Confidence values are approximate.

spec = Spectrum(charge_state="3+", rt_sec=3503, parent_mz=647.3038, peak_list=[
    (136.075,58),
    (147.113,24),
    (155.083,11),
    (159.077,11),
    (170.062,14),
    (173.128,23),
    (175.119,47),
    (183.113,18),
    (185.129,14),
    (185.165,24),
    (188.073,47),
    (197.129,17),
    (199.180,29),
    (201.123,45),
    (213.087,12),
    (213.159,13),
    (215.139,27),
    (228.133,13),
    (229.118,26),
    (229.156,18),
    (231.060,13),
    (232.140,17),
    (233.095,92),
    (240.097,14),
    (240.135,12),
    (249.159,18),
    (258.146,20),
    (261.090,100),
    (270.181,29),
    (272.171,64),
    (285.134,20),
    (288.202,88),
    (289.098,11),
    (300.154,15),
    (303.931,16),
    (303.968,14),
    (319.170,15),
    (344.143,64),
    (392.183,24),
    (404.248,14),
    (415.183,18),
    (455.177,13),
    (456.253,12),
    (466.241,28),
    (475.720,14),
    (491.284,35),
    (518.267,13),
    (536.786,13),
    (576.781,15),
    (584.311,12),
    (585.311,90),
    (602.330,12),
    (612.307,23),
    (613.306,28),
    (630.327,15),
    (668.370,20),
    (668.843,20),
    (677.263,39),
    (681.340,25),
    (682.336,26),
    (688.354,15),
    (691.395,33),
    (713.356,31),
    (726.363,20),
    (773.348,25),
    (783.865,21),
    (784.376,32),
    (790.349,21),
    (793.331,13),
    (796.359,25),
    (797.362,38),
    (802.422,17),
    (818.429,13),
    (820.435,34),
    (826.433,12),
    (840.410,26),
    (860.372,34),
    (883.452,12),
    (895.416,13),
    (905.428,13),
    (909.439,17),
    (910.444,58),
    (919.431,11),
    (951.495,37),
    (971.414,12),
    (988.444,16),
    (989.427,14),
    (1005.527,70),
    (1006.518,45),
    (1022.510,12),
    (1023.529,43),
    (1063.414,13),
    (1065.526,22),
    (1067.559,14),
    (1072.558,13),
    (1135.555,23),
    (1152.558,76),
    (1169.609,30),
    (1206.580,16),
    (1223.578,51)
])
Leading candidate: MEIDDLASNMETVSK[+58.0055]AK
Conf.: likely
Other contenders: MEIDDLASNMETVSKAK[+58.0055], long shot
The fragments leave the site open.
Precursor neutral mass: 1938.890 Da
Annotated peaks, assuming the first:
| m/z | ion |
|---|---|
| 147.113 | y1 |
| 201.123 | y2-17 |
| 233.095 | a2 |
| 261.090 | b2 |
| 300.154 | internal DLA |
| 344.143 | internal IDD |
| 404.248 | y3 |
| 415.183 | internal DDLA |
| 491.284 | y4 |
| 576.781 | y10(2+) |
| 612.307 | y11(2+) |
| 668.843 | y12(2+) |
| 691.395 | y6 |
| 726.363 | y13(2+) |
| 783.865 | y14(2+) |
| 802.422 | y7-18 |
| 820.435 | y7 |
| 840.410 | y15(2+) |
| 951.495 | y8 |
| 971.414 | b9-18 |
| 989.427 | b9 |
| 1065.526 | y9 |
| 1152.558 | y10 |
| 1206.580 | y11-17 |
| 1223.578 | y11 |

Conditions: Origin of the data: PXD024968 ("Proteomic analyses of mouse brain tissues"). Biological source: Mus musculus. Digestion of the proteins employed trypsin. MS instrument: Q Exactive HF | fragmentation: HCD.